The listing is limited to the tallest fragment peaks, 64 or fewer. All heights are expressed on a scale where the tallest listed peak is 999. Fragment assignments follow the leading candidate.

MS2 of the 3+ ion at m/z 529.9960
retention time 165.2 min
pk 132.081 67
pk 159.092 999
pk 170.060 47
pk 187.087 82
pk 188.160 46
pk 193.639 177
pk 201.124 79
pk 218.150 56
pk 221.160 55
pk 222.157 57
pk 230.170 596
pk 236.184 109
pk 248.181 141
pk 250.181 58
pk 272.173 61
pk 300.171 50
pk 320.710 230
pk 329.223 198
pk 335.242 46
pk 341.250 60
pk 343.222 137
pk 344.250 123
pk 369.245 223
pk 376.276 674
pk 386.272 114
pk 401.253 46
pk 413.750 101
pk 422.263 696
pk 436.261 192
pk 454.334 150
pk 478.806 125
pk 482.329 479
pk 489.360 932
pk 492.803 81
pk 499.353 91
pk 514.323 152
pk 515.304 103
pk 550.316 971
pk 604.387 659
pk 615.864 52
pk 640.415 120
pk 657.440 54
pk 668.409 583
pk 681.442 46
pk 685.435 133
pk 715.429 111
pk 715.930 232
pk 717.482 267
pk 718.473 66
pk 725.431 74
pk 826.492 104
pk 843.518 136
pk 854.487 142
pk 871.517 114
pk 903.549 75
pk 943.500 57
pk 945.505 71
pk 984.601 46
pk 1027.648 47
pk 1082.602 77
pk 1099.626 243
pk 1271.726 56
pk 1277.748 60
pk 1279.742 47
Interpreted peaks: 376.276 y1; 489.360 y2; 604.387 y3; 903.549 y5; 386.272 b1; 193.639 b1^2; 499.353 b2; 250.181 b2^2; 685.435 b3; 343.222 b3^2; 871.517 b4; 436.261 b4^2; 984.601 b5; 492.803 b5^2; 1099.626 b6; 550.316 b6^2; 482.329 b2-17; 668.409 b3-17; 854.487 b4-17; 1082.602 b6-17; 657.440 a3; 843.518 a4; 272.173 LW-28 internal; 300.171 LW internal; 159.092 W immonium; 230.170 whole tag
Peptide: [TMT6plex]-RLWWLDLK[TMT6plex]
Match probability: 99%
Formula: C72[13C]8H124N16[15N]2O15; Error: -2.6 ppm; Explained intensity: 64%; From protein: Hemopexin (HPX, P02790); Residues: 379-386

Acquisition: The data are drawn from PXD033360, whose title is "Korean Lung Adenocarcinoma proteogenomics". This sample is of Homo sapiens origin. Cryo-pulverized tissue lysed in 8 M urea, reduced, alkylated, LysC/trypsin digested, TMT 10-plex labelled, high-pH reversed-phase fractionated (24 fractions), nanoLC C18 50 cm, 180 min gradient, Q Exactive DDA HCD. Experimental condition: material: lung tissue; clinical group: never-smoker lung adenocarcinoma without EGFR or ALK alteration; extract: tryptic peptides, high-pH reversed-phase fraction, global proteome; fraction: 10. Digestion of the proteins employed trypsin. Mass spectrometer Q Exactive, fragmentation HCD.